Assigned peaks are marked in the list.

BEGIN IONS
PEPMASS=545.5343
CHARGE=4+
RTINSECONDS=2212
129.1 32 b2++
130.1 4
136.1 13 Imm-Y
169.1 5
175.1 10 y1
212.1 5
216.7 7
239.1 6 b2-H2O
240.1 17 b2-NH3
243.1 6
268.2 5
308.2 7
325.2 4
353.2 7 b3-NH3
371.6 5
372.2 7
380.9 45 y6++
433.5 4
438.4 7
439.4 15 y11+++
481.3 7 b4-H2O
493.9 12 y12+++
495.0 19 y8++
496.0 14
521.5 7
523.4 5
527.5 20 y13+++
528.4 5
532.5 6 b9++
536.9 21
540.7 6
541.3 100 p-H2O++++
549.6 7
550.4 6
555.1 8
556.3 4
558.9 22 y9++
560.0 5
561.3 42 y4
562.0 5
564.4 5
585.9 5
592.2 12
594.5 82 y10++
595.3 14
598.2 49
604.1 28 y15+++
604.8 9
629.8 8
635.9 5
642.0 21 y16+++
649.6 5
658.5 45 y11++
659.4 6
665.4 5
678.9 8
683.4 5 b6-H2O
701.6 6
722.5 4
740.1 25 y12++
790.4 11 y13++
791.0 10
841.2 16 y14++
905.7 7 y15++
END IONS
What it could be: {"QQIETTYKAQLDQAETRR": "firm"}
Modifications: none; Molecular formula: C91H151N29O33; Precursor error: +2.4 ppm; Backbone bonds with an ion: 12 of 17; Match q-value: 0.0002; Observed mass: 2178.108 Da

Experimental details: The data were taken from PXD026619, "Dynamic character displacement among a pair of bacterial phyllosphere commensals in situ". Organisms in this study: Rhizobium sp. Leaf68 and Sphingomonas sp. Leaf257. Protease: trypsin. The fragmentation method was HCD, and the measurements were made on Orbitrap Fusion. The fragment scans are low resolution (about ±0.5 m/z).